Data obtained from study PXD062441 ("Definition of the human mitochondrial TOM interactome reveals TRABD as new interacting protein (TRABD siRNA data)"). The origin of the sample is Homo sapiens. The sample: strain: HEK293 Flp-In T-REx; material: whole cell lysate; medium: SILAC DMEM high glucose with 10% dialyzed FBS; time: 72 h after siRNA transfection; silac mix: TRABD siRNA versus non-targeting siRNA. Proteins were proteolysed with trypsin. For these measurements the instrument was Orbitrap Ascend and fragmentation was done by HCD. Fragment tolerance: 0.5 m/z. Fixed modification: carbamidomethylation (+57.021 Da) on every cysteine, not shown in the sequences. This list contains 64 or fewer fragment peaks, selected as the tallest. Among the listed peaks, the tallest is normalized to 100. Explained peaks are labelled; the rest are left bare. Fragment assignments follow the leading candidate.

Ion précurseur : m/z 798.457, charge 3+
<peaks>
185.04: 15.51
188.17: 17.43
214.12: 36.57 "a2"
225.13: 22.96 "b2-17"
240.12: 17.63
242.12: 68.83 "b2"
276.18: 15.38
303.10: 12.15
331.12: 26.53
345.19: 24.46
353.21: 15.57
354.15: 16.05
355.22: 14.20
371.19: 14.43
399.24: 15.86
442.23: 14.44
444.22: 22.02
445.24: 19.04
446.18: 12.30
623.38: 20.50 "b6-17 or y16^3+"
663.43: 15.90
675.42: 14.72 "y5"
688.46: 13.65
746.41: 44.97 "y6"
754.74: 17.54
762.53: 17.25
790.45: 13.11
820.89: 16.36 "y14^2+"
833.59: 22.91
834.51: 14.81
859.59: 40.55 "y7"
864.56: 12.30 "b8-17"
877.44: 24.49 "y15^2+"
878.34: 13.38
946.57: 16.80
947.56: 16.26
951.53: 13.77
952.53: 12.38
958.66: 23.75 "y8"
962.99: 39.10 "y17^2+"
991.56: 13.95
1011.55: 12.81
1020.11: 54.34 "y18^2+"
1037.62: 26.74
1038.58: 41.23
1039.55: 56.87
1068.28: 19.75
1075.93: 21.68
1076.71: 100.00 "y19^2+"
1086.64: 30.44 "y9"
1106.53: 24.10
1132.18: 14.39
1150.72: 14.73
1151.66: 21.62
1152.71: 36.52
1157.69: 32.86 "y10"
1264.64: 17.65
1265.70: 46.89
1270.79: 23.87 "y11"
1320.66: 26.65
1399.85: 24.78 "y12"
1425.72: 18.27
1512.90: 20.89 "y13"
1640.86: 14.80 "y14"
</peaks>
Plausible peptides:
#1 LQLNGNLQLELAQVLAQER[Label:13C(6)15N(4)]PK[Label:13C(6)15N(2)], 99%
Elemental formula: C92[13C]12H179N25[15N]6O32
Theoretical neutral mass: 2392.3557 Da
Matched intensity: 43%
Backbone bonds with an ion: 14 of 20
Source protein: Fatty acid synthase (FASN, P49327)
Protein's organism: Homo sapiens
Order taken from the database: L1-Q2, G5-N6, Q17-K21